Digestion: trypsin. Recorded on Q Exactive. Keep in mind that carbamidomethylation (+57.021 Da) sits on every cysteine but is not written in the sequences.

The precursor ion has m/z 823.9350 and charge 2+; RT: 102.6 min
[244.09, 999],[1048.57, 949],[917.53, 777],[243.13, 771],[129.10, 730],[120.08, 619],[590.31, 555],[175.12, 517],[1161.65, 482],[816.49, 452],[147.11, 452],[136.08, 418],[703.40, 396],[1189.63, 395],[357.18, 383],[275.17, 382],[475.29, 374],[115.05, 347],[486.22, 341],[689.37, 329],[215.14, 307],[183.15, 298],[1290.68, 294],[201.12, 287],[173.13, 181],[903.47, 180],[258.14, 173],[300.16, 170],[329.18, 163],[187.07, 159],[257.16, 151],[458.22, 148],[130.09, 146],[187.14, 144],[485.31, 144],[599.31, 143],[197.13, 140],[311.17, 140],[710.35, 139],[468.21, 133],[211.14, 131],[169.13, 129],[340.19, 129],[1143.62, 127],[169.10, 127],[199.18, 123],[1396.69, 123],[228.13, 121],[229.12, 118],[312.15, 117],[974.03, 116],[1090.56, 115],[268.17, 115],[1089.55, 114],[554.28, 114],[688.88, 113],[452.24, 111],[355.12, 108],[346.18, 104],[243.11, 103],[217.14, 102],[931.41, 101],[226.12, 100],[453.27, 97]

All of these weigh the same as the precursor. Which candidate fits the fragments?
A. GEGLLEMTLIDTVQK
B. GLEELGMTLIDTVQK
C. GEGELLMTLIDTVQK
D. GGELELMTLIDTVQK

(D)
b and y ions matched: 13 for A, 10 for B, 13 for C and 15 for D.

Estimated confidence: 0.99
Assignments: 115.05 [b2], 129.10 [y1-H2O], 130.09 [y1-NH3], 147.11 [y1], 173.13 [int. TV-CO], 187.07 [int. GE], 187.14 [int. TL-CO], 197.13 [int. TL-H2O], 201.12 [int. TV], 215.14 [int. TL], 228.13 [int. VQ], 229.12 [int. ID], 243.13 [int. EL], 244.09 [b3], 257.16 [y2-H2O], 258.14 [y2-NH3], 275.17 [y2], 300.16 [int. GEL], 329.18 [a4], 346.18 [int. LMT], 357.18 [b4], 458.22 [a5], 468.21 [b5-H2O], 475.29 [y4], 486.22 [b5], 590.31 [y5], 599.31 [b6], 703.40 [y6], 816.49 [y7], 917.53 [y8], 1048.57 [y9], 1161.65 [y10], 1290.68 [y11]